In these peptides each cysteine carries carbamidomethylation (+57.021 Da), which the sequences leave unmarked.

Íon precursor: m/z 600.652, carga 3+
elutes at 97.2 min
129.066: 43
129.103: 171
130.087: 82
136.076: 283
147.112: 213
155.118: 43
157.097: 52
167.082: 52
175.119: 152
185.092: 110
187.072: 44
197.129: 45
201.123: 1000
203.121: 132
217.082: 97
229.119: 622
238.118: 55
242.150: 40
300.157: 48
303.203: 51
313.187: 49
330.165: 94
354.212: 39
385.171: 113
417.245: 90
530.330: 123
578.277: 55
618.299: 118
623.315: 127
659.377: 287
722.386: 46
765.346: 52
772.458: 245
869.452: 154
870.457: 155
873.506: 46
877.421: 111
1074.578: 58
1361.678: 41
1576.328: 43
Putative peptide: DILPSAENSTLELNGVK, 99%
PTMs: none; Molecular formula: C77H130N20O29; Calculated mass: 1798.9313 Da; Cleavages seen: 10 of 16; Protein: Flagellar hook protein FlgE (flgE, P50610); Location: 264-280; Precursor neutral mass: 1798.934 Da; Residues the ladder does not order: D1-I2, L3-P4, S5-E7, N8-S9, G15-V16
Peak identities:
  129.103 y1-H2O+
  130.087 y1-NH3+
  147.112 y1+
  157.097 int. GV
  167.082 int. PS-H2O
  185.092 int. PS
  201.123 a2+
  229.119 b2+
  303.203 y3+
  385.171 int. PSAE
  417.245 y4+
  530.330 y5+
  659.377 y6+
  772.458 y7+
  873.506 y8+
  1074.578 y10+
  1361.678 y13+

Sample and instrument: Sample details: organism: Helicobacter pylori. The protease used was trypsin.